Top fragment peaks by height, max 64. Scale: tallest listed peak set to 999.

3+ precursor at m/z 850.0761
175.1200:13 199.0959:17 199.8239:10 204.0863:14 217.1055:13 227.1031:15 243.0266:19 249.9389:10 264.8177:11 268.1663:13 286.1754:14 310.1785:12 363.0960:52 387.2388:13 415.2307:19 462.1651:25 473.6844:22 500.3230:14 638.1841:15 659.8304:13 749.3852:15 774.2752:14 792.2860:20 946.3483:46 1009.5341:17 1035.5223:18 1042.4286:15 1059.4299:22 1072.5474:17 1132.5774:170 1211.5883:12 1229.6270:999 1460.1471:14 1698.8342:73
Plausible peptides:
1) SC(cam)DVESNPGIFLPPGTQAEFNLR	0.90
Mods: carbamidomethylation on C2
Molecular formula: C111H170N30O37S
Calculated monoisotopic mass: 2547.2064 Da
Share of listed intensity explained: 81%
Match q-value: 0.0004
Neutral mass: 2547.206 Da
Order not shown by the fragments: S1-D3, E5-N7, P8-G9, F11-L12, G15-Q17, A18-L22
Peak labels: 175.1200 -> y1 | 268.1663 -> int PGI | 363.0960 -> b3 | 415.2307 -> int PGIF | 462.1651 -> b4 | 749.3852 -> y6 | 774.2752 -> b7-H2O | 792.2860 -> b7 | 946.3483 -> b9 | 1035.5223 -> y9 | 1042.4286 -> b10-NH3 | 1059.4299 -> b10 | 1132.5774 -> y10 | 1229.6270 -> y11

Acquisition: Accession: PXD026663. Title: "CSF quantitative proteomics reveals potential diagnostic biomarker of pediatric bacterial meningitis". The analysed material came from Homo sapiens. Conditions of this sample: material: cerebrospinal fluid. The proteins underwent trypsin digestion. MS/MS acquired on Q Exactive. Note that fragments of known charge are reported as if singly charged.